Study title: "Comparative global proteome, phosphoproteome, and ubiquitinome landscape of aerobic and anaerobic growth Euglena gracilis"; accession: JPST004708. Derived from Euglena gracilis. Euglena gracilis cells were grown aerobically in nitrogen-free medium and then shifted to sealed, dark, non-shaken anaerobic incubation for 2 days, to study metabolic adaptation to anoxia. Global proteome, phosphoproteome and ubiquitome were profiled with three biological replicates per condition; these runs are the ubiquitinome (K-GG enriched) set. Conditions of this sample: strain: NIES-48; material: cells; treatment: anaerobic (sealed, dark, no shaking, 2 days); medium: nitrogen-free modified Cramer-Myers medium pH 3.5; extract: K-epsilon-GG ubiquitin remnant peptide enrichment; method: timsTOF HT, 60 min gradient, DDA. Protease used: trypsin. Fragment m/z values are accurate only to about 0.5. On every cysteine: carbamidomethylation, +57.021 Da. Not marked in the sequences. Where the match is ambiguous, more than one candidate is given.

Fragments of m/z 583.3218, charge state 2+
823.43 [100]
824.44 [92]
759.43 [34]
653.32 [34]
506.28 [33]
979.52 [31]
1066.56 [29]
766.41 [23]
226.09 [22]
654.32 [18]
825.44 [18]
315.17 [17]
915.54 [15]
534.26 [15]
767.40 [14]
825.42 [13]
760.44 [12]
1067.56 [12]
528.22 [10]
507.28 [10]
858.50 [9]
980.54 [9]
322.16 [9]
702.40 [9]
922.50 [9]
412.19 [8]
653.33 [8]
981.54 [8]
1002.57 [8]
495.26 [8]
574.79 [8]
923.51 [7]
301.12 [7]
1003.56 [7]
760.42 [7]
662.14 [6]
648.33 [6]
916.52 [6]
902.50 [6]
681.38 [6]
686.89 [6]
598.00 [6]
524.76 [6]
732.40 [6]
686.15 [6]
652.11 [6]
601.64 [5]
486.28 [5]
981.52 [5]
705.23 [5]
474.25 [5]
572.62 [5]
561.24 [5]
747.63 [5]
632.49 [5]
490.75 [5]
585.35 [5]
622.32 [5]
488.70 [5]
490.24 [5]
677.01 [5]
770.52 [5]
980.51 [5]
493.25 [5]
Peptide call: VSGVGLM[+15.9949]ALFR
ID confidence: 0.99
Other candidates: none
Mods: oxidation on M7; Chemical formula: C52H88N14O14S; Error: -3.0 ppm; Explained intensity: 46%; Backbone bonds with an ion: 8 of 10; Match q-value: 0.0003; Protein: 40S small subunit ribosomal protein uS12 (A0A7L5NU56); Residues: 125-135
Fragment ions: 226.09 b3-H2O, 315.17 a4, 322.16 y2, 412.19 y7^2, 490.24 y9^2, 495.26 b6-H2O, 506.28 y4, 507.28 y4 iso1, 534.26 y10^2, 653.32 y5, 766.41 y6, 767.40 y6 iso1, 823.43 y7, 922.50 y8, 979.52 y9, 980.51 y9 iso1, 1066.56 y10, 1067.56 y10 iso1